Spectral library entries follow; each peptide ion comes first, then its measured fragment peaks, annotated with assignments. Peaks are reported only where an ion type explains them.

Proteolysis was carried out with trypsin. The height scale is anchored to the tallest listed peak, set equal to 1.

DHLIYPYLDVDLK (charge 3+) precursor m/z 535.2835
- 129.102,0.261 y1-18
- 136.075,0.841 immonium Y
- 147.112,0.211 y1
- 253.093,0.395 b2
- 330.130,0.205 int. DVD
- 366.177,0.829 b3
- 375.226,0.178 y3
- 474.294,0.208 y4
- 479.257,0.823 b4
- 589.320,0.481 y5
- 614.331,0.167 a5
- 642.324,1.000 b5
- 702.404,0.555 y6
- 739.374,0.094 b6
- 865.469,0.250 y7
- 902.438,0.086 b7
- 962.513,0.104 y8
Posterior probability: 99%

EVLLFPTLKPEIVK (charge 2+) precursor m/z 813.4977
- 120.081,0.107 immonium F
- 147.111,0.131 y1
- 201.121,0.172 a2
- 229.119,0.370 b2
- 246.182,0.040 y2
- 324.195,0.128 b3-18
- 342.203,0.441 b3
- 427.292,0.046 a4
- 455.282,0.143 b4
- 585.361,0.384 y5
- 826.541,0.038 y7
- 927.586,0.075 y8
- 1006.635,0.047 y9-18
- 1024.640,1.000 y9
- 1154.674,0.055 y10-17
- 1171.712,0.388 y10
- 1284.794,0.101 y11
- 1397.875,0.040 y12
Posterior probability: 99%

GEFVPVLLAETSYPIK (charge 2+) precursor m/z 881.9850
- 120.081,0.848 immonium F
- 136.075,0.239 immonium Y
- 147.112,0.074 y1
- 296.196,0.051 int. VPV
- 310.212,0.144 int. PVL
- 334.140,0.619 b3
- 357.250,0.178 y3
- 405.213,0.087 a4
- 423.294,0.052 int. PVLL
- 433.206,0.056 b4
- 520.313,0.072 y4
- 607.349,0.060 y5
- 708.397,0.098 y6
- 837.441,0.114 y7
- 908.472,0.253 y8
- 1021.558,0.244 y9
- 1134.645,0.262 y10
- 1330.761,1.000 y12
Posterior probability: 99%

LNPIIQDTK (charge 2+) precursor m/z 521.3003
- 200.139,0.101 a2
- 228.134,0.271 b2
- 248.161,0.297 y2
- 363.188,0.101 y3
- 407.738,0.339 y7(2+)
- 452.284,0.058 int. PIIQ
- 491.247,0.215 y4
- 567.315,0.247 int. PIIQD
- 604.331,0.649 y5
- 717.414,0.292 y6
- 796.455,0.071 y7-18
- 814.467,1.000 y7
Posterior probability: 99%

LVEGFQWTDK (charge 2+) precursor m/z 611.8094
- 102.056,0.076 immonium E
- 120.081,0.141 immonium F
- 129.101,0.366 y1-18
- 185.165,1.000 a2
- 213.158,0.312 b2
- 229.119,0.047 int. VE
- 262.140,0.085 y2
- 276.134,0.043 int. FQ
- 333.155,0.081 int. GFQ
- 363.188,0.154 y3
- 462.199,0.060 int. EGFQ
- 549.267,0.277 y4
- 660.302,0.098 y5-17
- 677.326,0.083 y5
- 824.390,0.110 y6
- 881.416,0.421 y7
- 992.445,0.234 y8-18
- 1010.458,0.862 y8
- 1109.528,0.129 y9
Posterior probability: 99%